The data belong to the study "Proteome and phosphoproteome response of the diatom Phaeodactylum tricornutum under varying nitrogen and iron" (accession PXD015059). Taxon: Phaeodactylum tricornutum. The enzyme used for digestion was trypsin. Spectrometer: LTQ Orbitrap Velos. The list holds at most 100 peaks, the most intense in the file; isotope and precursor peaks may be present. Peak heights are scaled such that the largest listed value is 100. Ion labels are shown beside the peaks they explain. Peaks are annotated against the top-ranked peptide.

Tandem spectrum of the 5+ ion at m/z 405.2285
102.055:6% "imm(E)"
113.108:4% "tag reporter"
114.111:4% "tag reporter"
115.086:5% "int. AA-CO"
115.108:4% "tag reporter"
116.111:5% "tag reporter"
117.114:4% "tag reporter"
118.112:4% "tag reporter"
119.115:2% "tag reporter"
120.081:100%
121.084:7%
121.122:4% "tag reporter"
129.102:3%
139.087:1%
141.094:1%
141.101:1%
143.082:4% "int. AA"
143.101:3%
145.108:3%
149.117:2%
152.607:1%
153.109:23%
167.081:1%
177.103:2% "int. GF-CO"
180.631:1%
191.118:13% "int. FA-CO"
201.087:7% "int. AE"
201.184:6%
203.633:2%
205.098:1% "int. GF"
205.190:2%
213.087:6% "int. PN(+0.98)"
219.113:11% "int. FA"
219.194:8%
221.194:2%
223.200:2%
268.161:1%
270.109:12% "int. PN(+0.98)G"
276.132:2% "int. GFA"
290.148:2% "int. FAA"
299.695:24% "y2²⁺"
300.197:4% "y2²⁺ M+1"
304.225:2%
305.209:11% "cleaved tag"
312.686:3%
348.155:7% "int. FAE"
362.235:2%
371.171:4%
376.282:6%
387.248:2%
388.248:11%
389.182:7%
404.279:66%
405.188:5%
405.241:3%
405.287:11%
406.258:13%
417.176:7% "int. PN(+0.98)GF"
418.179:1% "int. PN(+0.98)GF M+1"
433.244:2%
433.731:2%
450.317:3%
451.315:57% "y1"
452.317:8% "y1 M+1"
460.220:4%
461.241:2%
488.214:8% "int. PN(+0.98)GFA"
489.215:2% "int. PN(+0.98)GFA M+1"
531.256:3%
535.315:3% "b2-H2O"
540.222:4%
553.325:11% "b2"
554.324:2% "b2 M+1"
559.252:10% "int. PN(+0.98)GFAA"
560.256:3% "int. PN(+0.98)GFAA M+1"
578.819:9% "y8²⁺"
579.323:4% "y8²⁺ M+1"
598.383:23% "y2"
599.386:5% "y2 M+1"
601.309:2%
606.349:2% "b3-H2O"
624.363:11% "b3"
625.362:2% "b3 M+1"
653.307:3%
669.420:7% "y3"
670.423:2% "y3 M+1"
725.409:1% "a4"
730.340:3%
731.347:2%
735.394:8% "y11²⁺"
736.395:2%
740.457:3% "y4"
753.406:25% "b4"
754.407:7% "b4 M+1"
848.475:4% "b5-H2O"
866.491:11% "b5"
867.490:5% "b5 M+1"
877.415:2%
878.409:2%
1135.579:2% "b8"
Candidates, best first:
- (+304.21)-TFAEIPN(+0.98)GFAAFK(+304.21) - 95%
Chemical formula: C82[13C]14H144N20[15N]2O25
Monoisotopic mass: 2021.1083 Da
Error: -1.1 ppm
Explained intensity: 54%
Bonds covered: 9 of 12
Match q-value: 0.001
Neutral mass: 2021.106 Da
Residues the ladder does not order: T1-F2, P6-G8